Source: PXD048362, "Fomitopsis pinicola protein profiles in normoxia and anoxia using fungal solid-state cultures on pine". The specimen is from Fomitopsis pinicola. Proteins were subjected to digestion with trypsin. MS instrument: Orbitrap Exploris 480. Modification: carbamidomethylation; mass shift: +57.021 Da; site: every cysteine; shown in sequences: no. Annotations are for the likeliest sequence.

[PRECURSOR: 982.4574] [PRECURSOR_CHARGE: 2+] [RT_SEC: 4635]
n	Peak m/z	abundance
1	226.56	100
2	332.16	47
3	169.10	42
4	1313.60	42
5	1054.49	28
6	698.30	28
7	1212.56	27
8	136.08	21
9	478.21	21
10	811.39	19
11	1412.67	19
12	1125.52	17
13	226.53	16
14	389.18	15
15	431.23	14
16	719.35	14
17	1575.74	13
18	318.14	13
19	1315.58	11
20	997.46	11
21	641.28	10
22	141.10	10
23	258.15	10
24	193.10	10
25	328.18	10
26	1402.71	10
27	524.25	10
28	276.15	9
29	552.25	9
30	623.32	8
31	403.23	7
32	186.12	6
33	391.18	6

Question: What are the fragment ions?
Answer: 276.15 = y2 +EK; 391.18 = y3 +D; 478.21 = y4 +S; 641.28 = y5 +Y; 698.30 = y6 +G; 811.39 = y7 +L; 997.46 = y8 +W; 1054.49 = y9 +G; 1125.52 = y10 +A; 1212.56 = y11 +S; 1313.60 = y12 +T; 1412.67 = y13 +V; 1575.74 = y14 +Y; 318.14 = b3 +GYP; 389.18 = b4 +A; 552.25 = b5 +Y; 258.15 = y2-H2O; 193.10 = a2; 524.25 = a5; 141.10 = PA-CO internal; 169.10 = PA internal; 332.16 = YPA internal; 136.08 = imm(Y)

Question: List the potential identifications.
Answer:
* GYPAYVTSAGWLGYSDEK - 99%

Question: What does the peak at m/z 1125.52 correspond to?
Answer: m/z 1125.52 is labelled y10, which refers to the last 10 residues (AGWLGYSDEK), charge 1+.

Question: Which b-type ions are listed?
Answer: b3, b4 and b5.

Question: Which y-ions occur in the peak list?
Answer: y2, y3, y4, y5, y6, y7, y8, y9, y10, y11, y12, y13 and y14.

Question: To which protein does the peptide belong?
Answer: L-fuconate dehydratase (FOMPIDRAFT_1056027, S8DII5, Fomitopsis schrenkii), residues 183 to 200.